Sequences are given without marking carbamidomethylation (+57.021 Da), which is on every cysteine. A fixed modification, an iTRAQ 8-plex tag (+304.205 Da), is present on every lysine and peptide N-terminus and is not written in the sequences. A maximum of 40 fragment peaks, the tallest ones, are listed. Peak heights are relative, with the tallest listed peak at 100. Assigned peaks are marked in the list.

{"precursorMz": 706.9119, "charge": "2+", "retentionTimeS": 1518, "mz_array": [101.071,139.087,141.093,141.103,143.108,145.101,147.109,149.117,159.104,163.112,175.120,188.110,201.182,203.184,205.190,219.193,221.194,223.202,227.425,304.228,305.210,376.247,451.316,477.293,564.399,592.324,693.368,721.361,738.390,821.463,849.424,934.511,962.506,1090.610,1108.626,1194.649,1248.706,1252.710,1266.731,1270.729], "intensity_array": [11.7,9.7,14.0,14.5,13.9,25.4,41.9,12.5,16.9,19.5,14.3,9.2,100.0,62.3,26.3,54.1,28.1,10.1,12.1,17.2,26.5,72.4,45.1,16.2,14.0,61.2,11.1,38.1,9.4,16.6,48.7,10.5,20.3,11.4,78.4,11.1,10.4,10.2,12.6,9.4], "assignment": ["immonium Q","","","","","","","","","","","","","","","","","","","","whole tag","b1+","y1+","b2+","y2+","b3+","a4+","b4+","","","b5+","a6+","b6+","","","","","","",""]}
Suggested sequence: ATDEQLK 99%
Modifications: only the fixed ones
Elemental formula: C47[13C]14H105N15[15N]2O20
Calculated monoisotopic mass: 1411.8132 Da
Mass error: -2.8 ppm
Explained intensity: 36%
Cleavages seen: 6 of 6
Neutral mass: 1411.809 Da
Order taken from the database: none

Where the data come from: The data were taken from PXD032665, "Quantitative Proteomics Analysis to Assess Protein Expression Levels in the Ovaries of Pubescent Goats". The sample is from Capra hircus. Sample details: strain: Anhui white goat; material: ovary; itraq mix: prepubertal and pubertal ovaries. The protease here was trypsin. Instrument for these spectra: Q Exactive HF.